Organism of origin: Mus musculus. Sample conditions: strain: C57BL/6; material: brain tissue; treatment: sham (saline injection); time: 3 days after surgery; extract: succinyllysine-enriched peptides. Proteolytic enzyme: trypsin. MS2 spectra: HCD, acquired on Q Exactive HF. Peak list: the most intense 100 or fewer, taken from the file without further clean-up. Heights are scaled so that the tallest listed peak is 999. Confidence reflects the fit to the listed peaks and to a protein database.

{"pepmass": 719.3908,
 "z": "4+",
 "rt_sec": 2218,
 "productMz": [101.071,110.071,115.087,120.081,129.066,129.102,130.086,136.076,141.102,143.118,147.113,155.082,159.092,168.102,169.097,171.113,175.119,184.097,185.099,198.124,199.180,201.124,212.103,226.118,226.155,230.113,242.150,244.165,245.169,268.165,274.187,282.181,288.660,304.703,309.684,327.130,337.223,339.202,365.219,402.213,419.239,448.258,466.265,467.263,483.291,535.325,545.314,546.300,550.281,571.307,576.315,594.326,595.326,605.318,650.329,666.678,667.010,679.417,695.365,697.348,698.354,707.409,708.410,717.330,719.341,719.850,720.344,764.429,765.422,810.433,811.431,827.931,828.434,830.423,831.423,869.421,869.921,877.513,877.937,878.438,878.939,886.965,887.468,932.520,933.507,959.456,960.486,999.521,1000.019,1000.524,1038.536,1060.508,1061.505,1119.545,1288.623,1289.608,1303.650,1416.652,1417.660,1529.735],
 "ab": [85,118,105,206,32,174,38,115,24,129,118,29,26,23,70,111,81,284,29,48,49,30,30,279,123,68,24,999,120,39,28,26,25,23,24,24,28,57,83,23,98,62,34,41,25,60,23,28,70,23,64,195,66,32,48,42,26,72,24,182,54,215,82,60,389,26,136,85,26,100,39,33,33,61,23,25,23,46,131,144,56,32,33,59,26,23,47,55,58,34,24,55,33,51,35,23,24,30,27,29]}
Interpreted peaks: y1 147.11, y2 244.17, y8 960.49, y11 1303.65, y13^2 830.42, y14^2 886.97, y16^2 999.52, y16^3 666.68, b2 171.11, b3 268.17, b4 365.22, b6 535.33, b8 764.43, b9 877.51, y1-18 129.10, y1-17 130.09, y2-18 226.16, a2 143.12, a4 337.22, int PND 327.13, int QIP 339.20, int PPGLT 466.27, int QIPQ 467.26, int IQK[+100.0160]T 571.31, int PPGLTQ 594.33, Q immonium 101.07, F immonium 120.08, y2 13C 245.17, int PPGLTQ 13C 595.33, y16^3 13C 667.01, y14^2 13C 887.47, y16^2 13C 1000.02, y16^2 13C2 1000.52
Candidate peptides:
1. VAPPGLTQIPQIQK[+100.0160]TEISFRPNDPK, high
Elemental formula: C129H208N34O40; Mass error: +1.9 ppm; Source protein: Sodium/potassium-transporting ATPase subunit beta-1 (Atp1b1, P14094); Position in protein: 72-96; Taxon: Mus musculus